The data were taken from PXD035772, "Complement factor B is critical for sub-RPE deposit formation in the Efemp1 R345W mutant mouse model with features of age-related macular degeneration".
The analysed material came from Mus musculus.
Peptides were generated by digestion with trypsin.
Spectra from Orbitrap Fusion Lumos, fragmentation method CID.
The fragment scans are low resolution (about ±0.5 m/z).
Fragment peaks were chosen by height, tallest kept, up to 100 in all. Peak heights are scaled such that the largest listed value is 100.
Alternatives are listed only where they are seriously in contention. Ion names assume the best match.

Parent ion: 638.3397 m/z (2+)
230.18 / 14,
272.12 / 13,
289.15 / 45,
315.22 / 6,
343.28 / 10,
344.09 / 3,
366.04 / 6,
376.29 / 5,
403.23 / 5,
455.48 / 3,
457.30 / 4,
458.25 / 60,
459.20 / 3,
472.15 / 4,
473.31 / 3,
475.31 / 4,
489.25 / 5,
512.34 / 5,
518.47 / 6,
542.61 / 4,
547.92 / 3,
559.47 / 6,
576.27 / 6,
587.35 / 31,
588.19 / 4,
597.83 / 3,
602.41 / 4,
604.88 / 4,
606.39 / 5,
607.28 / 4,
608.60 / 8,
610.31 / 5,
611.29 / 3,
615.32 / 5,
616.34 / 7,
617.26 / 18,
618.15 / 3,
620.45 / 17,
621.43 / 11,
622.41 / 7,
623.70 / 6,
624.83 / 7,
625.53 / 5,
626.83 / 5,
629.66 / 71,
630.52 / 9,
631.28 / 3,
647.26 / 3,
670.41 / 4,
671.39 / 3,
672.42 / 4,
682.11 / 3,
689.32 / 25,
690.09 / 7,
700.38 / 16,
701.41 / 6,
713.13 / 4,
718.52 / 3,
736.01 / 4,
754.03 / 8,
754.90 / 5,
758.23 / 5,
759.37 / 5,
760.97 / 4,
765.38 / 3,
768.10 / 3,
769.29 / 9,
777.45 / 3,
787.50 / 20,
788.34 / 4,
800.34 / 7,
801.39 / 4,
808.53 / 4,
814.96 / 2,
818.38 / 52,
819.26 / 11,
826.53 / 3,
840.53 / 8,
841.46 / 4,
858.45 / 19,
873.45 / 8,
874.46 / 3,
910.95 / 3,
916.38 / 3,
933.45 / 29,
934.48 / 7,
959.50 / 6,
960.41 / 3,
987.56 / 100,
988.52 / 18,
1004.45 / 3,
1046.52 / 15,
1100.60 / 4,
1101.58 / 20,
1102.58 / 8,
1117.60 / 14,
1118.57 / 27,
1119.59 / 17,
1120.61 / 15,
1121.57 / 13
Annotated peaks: {"y2 +NR": 289.15, "y4 +AE": 489.25, "y5 +S": 576.27, "y6 +L": 689.32, "y7 +E": 818.38, "y8 +D": 933.45, "b1 +[TMT6plex]-L": 343.28, "b2 +D": 458.25, "b3 +E": 587.35, "b4 +L": 700.38, "b5 +S": 787.50, "b6 +A": 858.45, "b7 +E": 987.56, "b8 +N": 1101.58, "y2-NH3": 272.12, "y7-H2O": 800.34, "y8-NH3": 916.38, "b6-H2O": 840.53, "a1": 315.22, "parent-H2O(2+)": 629.66, "b2+i": 459.20, "b3+i": 588.19, "b4+i": 701.41, "b5+i": 788.34, "y7+i": 819.26, "b6-H2O+i": 841.46, "y8+i": 934.48, "b7+i": 988.52, "b8+i": 1102.58}
Hits:
1. [TMT6plex]-LDELSAENR, probability 99%
Modifications: a TMT 6/10/11-plex tag on the N-terminus | Formula: C50[13C]4H91N14[15N]O20 | Monoisotopic mass: 1274.6669 Da | Intensity explained: 58% | Backbone bonds with an ion: 8 of 8 | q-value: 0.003 | From protein: IQ motif and SEC7 domain-containing protein 3 (Iqsec3, Q3TES0) | Organism: Mus musculus | Precursor neutral mass: 1274.665 Da | Order not fixed by the main ion series: none